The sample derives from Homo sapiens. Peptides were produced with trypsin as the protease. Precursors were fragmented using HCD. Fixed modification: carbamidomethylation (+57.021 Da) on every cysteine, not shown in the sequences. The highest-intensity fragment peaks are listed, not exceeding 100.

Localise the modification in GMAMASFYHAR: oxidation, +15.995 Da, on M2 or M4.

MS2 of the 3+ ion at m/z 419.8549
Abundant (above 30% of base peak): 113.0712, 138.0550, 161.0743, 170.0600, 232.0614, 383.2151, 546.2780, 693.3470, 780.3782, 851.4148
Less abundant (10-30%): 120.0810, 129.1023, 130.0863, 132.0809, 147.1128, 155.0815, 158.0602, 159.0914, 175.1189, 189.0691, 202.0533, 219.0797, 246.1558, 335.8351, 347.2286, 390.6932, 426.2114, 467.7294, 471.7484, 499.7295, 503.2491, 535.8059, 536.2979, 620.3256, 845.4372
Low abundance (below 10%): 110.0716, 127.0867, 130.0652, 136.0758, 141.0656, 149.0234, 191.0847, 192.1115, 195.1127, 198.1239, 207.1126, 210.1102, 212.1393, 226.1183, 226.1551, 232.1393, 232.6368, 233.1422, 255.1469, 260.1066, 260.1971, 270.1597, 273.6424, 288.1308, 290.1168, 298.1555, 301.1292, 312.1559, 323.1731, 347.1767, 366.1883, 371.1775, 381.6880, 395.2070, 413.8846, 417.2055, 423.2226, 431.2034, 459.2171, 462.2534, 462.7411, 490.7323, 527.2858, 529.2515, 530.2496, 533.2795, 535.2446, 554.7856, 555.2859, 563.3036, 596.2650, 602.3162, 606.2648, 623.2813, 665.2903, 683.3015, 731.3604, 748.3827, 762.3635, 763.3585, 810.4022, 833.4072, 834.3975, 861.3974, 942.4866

The location is M4: GMAM(+15.99)ASFYHAR. The evidence from b(2) at 189.0691, y(8)++ at 499.7295 and y(9)++ at 535.2446 fits M4 and not M2.

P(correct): 0.99
Peak labels: 175.1189 [y(1)], 246.1558 [y(2)], 383.2151 [y(3)], 192.1115 [y(3)++], 546.2780 [y(4)], 273.6424 [y(4)++], 693.3470 [y(5)], 347.1767 [y(5)++], 780.3782 [y(6)], 390.6932 [y(6)++], 851.4148 [y(7)], 426.2114 [y(7)++], 499.7295 [y(8)++], 535.2446 [y(9)++], 189.0691 [b(2)], 260.1066 [b(3)], 366.1883 [y(3)-NH3], 529.2515 [y(4)-NH3], 762.3635 [y(6)-H2O], 763.3585 [y(6)-NH3], 381.6880 [y(6)-H2O++], 833.4072 [y(7)-H2O], 417.2055 [y(7)-H2O++], 467.7294 [y(8)-CH4SO++], 503.2491 [y(9)-CH4SO++], 161.0743 [a(2)], 290.1168 [int(AM(+15.99)A)], 110.0716 [imm H], 120.0810 [imm F], 136.0758 [imm Y]